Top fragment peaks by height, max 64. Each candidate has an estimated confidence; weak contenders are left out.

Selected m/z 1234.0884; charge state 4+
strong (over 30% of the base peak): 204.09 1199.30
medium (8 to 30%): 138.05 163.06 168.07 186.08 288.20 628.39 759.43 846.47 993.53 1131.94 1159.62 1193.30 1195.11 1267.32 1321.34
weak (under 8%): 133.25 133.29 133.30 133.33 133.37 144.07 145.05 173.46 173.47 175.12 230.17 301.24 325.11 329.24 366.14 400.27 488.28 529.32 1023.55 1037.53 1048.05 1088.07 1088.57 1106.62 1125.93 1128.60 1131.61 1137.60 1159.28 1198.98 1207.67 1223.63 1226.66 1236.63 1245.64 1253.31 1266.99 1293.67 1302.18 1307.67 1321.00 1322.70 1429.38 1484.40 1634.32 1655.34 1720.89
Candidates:
* [TMT6plex]-VAEVPSFQWLDRN[Glycan:HexNAc2Hex7]VTVDTLFSGTLAEIR	90%
Molecular formula: C209[13C]4H339N40[15N]O91; Theoretical neutral mass: 4932.3264 Da; Error: -0.4 ppm; Intensity explained: 68%; Bonds covered: 13 of 27; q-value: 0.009; Precursor neutral mass: 4932.324 Da; Order taken from the database: P5-V16, G22-L24, A25-E26
Assignments: 138.05 (HexNAc fragment oxonium); 144.07 (HexNAc fragment oxonium); 168.07 (HexNAc-2H2O oxonium); 175.12 (y1); 186.08 (HexNAc-H2O oxonium); 204.09 (HexNAc oxonium); 230.17 (intact tag); 288.20 (y2); 301.24 (a1); 329.24 (b1); 366.14 (HexHexNAc oxonium); 400.27 (b2); 488.28 (y4); 529.32 (b3); 628.39 (b4); 759.43 (y7); 846.47 (y8); 993.53 (y9); 1106.62 (y10); 1131.61 (Y0+++); 1131.94 (Y0+++ iso1); 1199.30 (Y1+++); 1207.67 (y11); 1266.99 (Y2+++); 1267.32 (Y2+++ iso1); 1321.00 (Y3+++); 1321.34 (Y3+++ iso1); 1322.70 (y12)

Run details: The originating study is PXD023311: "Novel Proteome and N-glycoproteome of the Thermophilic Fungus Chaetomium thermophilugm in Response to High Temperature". Sample origin: Thermochaetoides thermophila. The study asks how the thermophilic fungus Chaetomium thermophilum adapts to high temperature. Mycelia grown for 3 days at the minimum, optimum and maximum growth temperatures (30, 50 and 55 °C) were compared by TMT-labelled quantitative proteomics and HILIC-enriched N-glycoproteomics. The sample: strain: CGMCC 3.17990; material: mycelium; medium: CCM medium; time: 3 days growth; temperature: 30, 50 and 55 °C mixed in one TMT set; fraction: 15. Digested with trypsin. Spectra from Q Exactive Plus, fragmentation method HCD.